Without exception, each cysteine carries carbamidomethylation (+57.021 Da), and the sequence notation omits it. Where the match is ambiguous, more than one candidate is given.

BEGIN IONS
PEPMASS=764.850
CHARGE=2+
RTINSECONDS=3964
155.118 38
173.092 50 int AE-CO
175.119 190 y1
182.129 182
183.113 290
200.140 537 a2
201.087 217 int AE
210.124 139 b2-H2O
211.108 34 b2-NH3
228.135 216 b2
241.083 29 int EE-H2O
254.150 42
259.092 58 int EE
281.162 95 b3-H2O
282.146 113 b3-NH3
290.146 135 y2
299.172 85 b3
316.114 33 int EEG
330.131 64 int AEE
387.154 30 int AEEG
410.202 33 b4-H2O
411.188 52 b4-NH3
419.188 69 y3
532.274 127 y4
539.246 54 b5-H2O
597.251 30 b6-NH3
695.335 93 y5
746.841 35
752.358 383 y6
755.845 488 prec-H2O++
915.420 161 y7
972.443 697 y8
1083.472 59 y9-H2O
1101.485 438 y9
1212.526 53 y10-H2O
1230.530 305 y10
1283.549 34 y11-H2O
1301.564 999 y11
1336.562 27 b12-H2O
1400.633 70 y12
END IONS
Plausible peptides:
1. QVAEEGYGYLEDR	0.99
Calculated mass: 1527.6842 Da
Matched intensity: 91%
Cleavages seen: 12 of 12
Source protein: Glutamine synthetase (RvY_18510-1, A0A1D1WAJ9)
Residues: 329-341
Organism: Ramazzottius varieornatus

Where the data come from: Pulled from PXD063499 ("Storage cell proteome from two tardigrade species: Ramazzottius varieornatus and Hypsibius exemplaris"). Species in the dataset: Ramazzottius varieornatus and Hypsibius exemplaris. Enzyme: trypsin. The measurements used Orbitrap Exploris 480 as the mass spectrometer and HCD for fragmentation.